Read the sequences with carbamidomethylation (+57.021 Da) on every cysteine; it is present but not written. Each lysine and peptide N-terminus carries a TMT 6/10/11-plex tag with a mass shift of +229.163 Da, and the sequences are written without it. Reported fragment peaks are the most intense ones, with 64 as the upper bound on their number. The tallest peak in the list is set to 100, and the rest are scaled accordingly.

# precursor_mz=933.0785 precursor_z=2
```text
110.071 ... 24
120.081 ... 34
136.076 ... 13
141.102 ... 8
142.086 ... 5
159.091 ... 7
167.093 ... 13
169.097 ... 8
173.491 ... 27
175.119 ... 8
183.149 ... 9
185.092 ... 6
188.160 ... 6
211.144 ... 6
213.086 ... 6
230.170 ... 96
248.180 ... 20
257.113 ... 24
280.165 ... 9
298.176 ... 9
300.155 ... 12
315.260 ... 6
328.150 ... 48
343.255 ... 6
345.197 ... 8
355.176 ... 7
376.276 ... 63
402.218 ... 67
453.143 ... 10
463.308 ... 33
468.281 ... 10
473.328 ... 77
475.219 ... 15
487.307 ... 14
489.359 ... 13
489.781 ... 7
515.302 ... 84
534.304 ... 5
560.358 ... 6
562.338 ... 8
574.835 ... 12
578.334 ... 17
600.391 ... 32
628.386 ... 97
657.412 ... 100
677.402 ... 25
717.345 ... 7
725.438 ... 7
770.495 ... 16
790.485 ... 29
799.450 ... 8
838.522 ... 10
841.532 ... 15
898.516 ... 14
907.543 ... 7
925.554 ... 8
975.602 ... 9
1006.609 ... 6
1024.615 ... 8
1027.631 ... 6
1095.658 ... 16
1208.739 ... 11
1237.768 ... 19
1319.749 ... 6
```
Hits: {"GDLIPLSVALPSPK": "almost certain"}
Mods: only the fixed ones | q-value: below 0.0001 | Order not shown by the fragments: G1-D2
Ion assignments: 657.412: y4, 628.386: b4, 230.170: cleaved tag, 515.302: b3, 473.328: y2, 402.218: b2, 376.276: y1, 600.391: a4, 1237.768: y10, 1095.658: b9, 770.495: y5, 841.532: y6, 487.307: a3, 1208.739: b10, 468.281: internal PLSVA, 838.522: b6, 280.165: internal PLS-H2O, 298.176: internal PLS, 183.149: internal IP-CO, 1024.615: b8, 925.554: b7, 907.543: b7-H2O, 725.438: b5, 560.358: y3, 185.092: internal PS, 211.144: internal IP, 1006.609: b8-H2O, 1027.631: y8

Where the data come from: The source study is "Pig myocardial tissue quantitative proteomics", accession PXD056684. Sampled organism(s): Sus scrofa domesticus. Protease for the digest: trypsin. These are HCD spectra acquired on Orbitrap Fusion.